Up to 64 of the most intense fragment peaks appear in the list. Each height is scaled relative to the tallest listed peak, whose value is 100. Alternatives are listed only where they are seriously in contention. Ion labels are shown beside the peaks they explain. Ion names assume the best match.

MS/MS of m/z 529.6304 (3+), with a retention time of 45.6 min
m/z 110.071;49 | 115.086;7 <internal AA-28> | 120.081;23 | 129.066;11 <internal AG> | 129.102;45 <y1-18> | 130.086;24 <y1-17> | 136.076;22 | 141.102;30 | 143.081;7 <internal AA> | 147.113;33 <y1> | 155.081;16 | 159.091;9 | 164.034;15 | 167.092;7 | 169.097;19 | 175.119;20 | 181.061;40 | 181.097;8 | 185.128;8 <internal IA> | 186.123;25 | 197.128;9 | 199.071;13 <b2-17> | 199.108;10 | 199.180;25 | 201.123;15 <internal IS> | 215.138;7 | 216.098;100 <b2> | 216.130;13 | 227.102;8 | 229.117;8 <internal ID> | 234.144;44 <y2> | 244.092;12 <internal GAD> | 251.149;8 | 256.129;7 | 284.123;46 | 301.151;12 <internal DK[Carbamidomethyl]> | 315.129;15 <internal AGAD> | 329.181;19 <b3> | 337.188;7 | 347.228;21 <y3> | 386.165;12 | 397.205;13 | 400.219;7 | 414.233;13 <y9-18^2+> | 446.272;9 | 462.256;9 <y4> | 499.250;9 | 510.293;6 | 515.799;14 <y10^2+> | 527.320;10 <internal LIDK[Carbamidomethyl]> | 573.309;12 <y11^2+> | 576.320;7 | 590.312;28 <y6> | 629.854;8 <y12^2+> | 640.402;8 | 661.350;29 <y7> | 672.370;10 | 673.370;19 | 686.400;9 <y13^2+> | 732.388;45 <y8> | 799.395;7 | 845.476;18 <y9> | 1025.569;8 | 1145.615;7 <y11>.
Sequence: SQLIDK[Carbamidomethyl]IAAGADISK - fairly high; alternatively SQLID[Carbamidomethyl]KIAAGADISK - very low
Localization is not certain.
Molecular formula: C68H119N19O24
Species: Escherichia coli
Precursor neutral mass: 1585.869 Da

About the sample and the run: Taxonomy: Escherichia coli. Cleavage enzyme: trypsin. Which instrument and fragmentation? Q Exactive and HCD.